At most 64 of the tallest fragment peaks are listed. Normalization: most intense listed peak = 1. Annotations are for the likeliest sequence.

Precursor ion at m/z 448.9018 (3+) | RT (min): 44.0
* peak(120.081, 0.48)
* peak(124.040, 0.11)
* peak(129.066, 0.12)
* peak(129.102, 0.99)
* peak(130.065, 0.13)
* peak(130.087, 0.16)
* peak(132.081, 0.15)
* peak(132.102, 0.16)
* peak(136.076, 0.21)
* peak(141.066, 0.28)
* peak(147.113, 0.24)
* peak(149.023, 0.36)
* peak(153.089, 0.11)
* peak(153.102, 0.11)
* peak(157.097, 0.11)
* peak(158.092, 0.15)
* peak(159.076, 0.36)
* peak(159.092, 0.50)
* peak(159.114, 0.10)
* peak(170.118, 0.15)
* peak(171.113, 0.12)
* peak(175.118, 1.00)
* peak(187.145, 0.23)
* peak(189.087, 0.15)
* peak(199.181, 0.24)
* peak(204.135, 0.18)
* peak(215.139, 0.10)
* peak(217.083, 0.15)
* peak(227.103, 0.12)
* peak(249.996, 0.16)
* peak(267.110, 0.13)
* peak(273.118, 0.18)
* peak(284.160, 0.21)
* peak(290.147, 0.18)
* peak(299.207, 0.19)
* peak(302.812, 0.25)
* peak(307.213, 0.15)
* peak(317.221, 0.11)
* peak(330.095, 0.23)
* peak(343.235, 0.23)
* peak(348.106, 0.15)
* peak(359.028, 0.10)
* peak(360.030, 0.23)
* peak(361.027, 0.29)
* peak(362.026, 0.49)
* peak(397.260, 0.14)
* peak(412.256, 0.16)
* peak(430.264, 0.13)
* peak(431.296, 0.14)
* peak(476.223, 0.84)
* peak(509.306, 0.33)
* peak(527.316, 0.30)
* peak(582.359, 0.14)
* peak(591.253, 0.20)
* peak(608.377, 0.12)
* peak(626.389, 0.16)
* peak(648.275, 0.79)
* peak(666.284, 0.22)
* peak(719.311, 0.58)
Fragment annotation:
| m/z | ion |
|---|---|
| 158.092 | y1-NH3 |
| 159.092 | immonium W |
| 175.118 | y1 |
| 273.118 | y2-NH3 |
| 284.160 | int. PSV |
| 290.147 | y2 |
| 343.235 | b3 |
| 476.223 | y3 |
| 509.306 | b5-H2O |
| 527.316 | b5 |
| 591.253 | y4 |
| 608.377 | b6-H2O |
| 626.389 | b6 |
| 648.275 | y5 |
| 719.311 | y6 |
Sequence: KTIPSVAGDWDR (0.99)

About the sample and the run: The sample: material: conidial surface peptides (trypsin shaving); medium: potato dextrose agar. Protein cleavage by trypsin. Instrument used: Q Exactive HF.